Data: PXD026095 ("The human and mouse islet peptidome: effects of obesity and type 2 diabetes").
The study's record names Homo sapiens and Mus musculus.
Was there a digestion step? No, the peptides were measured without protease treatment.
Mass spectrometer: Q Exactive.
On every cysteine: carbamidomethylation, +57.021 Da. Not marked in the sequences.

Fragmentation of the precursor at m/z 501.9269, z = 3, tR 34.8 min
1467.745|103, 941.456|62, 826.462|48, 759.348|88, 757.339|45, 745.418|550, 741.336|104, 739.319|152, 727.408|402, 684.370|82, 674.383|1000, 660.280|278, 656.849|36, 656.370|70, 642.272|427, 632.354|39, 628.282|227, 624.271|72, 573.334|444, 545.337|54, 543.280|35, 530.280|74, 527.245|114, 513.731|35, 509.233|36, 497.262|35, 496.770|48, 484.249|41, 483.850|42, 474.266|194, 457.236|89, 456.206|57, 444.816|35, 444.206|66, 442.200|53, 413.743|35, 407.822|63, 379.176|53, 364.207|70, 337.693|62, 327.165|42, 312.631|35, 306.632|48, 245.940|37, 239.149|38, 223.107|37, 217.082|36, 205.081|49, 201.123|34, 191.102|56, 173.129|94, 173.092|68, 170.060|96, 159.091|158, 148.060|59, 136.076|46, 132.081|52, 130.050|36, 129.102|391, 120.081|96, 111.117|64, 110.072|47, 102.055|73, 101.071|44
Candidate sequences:
* ESKEADVATVRLGE [very strong, 99%]
Mods: none | Error: +0.8 ppm | Cleavages seen: 9 of 13 | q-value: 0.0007 | Protein match: Secretogranin-1 (Chgb, P16014) | Neutral mass: 1502.759 Da | Order taken from the database: E1-S2, E4-D6, R11-L12
Peaks accounted for: 102.055 = a1; 130.050 = y1-H2O; 148.060 = y1; 173.092 = b3++; 173.129 = internal TV-CO; 201.123 = internal TV; 205.081 = y2; 217.082 = b2; 327.165 = b3-H2O; 337.693 = y6++; 364.207 = y7-H2O++; 413.743 = y8-H2O++; 444.206 = internal KEAD; 456.206 = b4-H2O; 457.236 = y4-NH3; 474.266 = y4; 527.245 = b5-H2O; 573.334 = y5; 642.272 = b6-H2O; 656.370 = y6-H2O; 660.280 = b6; 674.383 = y6; 727.408 = y7-H2O; 741.336 = b7-H2O; 745.418 = y7; 759.348 = b7